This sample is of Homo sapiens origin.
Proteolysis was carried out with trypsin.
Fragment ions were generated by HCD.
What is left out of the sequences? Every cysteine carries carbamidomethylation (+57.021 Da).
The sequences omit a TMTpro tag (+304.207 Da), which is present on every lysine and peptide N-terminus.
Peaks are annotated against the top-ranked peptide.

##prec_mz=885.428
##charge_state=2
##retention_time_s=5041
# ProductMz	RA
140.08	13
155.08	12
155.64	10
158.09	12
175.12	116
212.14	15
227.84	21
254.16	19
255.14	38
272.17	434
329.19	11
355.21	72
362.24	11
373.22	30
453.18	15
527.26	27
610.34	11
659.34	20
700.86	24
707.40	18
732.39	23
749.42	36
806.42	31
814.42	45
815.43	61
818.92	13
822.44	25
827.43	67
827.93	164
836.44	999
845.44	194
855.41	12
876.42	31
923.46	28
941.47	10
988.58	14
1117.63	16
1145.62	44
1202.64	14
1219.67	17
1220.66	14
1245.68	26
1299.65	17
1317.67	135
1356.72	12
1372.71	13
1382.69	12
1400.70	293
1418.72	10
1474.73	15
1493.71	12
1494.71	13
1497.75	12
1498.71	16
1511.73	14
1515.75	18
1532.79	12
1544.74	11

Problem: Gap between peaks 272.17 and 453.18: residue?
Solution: gap=181.01; residue=threonine (T) with phosphorylation; residue mass=181.01

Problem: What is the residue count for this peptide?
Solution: 14 residues long.

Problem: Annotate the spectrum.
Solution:
| m/z | ion |
|---|---|
| 155.08 | internal PG |
| 158.09 | y1-NH3 |
| 175.12 | y1 |
| 254.16 | y2-H2O |
| 255.14 | y2-NH3 |
| 272.17 | y2 |
| 355.21 | y3-H3PO4 |
| 362.24 | b1 |
| 453.18 | y3 |
| 527.26 | y5-H3PO4 |
| 659.34 | b11 2+ |
| 700.86 | b12-H3PO4 2+ |
| 732.39 | b5-NH3 |
| 749.42 | b5 |
| 836.44 | p-H3PO4 2+ |
| 876.42 | p-H2O 2+ |
| 923.46 | y9-H3PO4 |
| 1117.63 | a9 |
| 1145.62 | b9 |
| 1202.64 | b10 |
| 1299.65 | b11-H2O |
| 1317.67 | b11 |
| 1400.70 | b12-H3PO4 |
| 1497.75 | b13-H3PO4 |

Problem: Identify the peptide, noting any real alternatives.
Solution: GSGSRPGIEGDT[Phospho]PR [99%]

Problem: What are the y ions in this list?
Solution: y1, y2 and y3.

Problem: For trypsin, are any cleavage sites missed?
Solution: None.